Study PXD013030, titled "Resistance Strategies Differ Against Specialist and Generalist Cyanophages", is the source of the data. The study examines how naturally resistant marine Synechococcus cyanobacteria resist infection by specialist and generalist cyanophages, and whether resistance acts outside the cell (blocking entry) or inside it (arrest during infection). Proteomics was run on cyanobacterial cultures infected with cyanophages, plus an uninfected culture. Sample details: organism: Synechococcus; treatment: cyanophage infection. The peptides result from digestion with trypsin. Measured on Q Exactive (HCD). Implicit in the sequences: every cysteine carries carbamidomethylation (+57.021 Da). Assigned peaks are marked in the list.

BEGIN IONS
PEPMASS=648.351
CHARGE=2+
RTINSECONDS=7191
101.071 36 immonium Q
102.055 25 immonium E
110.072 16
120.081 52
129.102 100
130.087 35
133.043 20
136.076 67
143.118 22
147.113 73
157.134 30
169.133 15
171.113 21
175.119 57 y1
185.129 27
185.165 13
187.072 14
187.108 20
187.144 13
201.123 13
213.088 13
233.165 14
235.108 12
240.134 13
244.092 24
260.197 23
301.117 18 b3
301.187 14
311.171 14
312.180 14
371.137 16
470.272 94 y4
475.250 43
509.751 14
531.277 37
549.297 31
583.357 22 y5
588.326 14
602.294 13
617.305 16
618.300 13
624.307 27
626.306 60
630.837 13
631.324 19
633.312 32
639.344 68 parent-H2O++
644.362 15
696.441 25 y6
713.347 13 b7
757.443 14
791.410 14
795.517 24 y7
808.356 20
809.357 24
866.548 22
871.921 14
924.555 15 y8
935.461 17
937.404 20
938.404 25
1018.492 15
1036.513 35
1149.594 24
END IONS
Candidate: GDQAEVLLPPTR, very likely, 95%
Modified residues: none
Elemental formula: C56H94N16O19
Bond coverage: 7 of 11